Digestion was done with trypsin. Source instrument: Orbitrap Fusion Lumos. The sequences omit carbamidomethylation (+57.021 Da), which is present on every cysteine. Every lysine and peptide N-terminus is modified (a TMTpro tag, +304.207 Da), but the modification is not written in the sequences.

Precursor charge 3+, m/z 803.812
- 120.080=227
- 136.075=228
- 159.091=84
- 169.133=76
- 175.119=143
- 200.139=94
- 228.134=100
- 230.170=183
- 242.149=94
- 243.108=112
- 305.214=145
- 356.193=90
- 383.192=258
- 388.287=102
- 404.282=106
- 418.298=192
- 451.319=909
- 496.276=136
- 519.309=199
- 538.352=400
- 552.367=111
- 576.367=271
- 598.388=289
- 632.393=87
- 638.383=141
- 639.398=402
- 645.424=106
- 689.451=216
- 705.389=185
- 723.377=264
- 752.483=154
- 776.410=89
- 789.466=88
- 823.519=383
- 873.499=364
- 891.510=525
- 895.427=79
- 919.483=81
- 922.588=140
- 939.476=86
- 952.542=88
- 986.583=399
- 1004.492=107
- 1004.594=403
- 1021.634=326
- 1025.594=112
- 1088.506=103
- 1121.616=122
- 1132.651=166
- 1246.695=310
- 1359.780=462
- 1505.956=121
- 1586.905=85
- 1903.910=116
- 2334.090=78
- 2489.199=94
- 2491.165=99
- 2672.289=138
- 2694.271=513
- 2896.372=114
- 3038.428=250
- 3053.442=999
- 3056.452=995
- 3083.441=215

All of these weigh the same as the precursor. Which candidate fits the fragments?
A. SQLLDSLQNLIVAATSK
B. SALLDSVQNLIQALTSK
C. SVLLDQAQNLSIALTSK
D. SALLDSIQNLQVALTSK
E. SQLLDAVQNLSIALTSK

It is D, SALLDSIQNLQVALTSK. Count the b and y ions that match: 3 for A, 9 for B, 7 for C, 14 for D and 6 for E.

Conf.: confident
Peak assignments: 451.319 is y1; 538.352 is y2; 639.398 is y3; 752.483 is y4; 823.519 is y5; 922.588 is y6; 576.367 is b3; 689.451 is b4; 891.510 is b6; 1004.594 is b7; 1132.651 is b8; 1246.695 is b9; 1359.780 is b10; 1586.905 is b12; 873.499 is b6-H2O; 986.583 is b7-H2O; 356.193 is int. IQN; 305.214 is intact tag